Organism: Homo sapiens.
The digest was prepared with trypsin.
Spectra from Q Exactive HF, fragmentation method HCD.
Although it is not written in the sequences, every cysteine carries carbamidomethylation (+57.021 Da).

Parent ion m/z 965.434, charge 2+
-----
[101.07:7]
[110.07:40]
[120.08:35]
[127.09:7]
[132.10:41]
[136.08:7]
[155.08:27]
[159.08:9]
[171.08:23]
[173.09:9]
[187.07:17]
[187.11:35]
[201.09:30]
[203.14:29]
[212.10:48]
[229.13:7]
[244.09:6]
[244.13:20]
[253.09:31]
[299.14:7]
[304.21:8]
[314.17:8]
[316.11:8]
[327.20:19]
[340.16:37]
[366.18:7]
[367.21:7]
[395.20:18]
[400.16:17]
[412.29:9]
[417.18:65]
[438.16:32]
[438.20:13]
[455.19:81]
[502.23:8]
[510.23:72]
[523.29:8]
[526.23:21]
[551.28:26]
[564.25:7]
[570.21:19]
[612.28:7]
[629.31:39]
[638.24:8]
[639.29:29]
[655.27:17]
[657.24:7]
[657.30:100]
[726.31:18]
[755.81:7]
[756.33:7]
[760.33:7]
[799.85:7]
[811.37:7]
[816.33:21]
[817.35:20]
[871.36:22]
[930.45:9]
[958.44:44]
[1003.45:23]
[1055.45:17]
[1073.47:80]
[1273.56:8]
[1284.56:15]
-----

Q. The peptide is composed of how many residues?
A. Length: 18 residues.

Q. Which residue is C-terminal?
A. Leucine or isoleucine, i.e. L/I.

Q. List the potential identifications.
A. {"GSIHDFPGFDPNQDAEAL": "99%"}

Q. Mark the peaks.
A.
m/z 101.07: imm(Q)
m/z 110.07: imm(H)
m/z 120.08: imm(F)
m/z 132.10: y1
m/z 203.14: y2
m/z 314.17: y3-H2O
m/z 316.11: internal DAE
m/z 340.16: internal PNQ
m/z 366.18: internal IHD
m/z 367.21: a4
m/z 395.20: b4
m/z 400.16: internal HDF
m/z 417.18: internal DFPG
m/z 455.19: internal DPNQ
m/z 510.23: b5
m/z 526.23: internal PNQDA
m/z 629.31: a6
m/z 639.29: b6-H2O
m/z 655.27: internal PNQDAE
m/z 657.30: b6
m/z 755.81: b14-NH3^2
m/z 799.85: b15^2
m/z 811.37: b8
m/z 930.45: a9
m/z 958.44: b9
m/z 1055.45: b10-H2O
m/z 1073.47: b10
m/z 1273.56: y12
m/z 1284.56: b12

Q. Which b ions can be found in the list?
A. b4, b5, b6, b8, b9, b10, b12 and b15.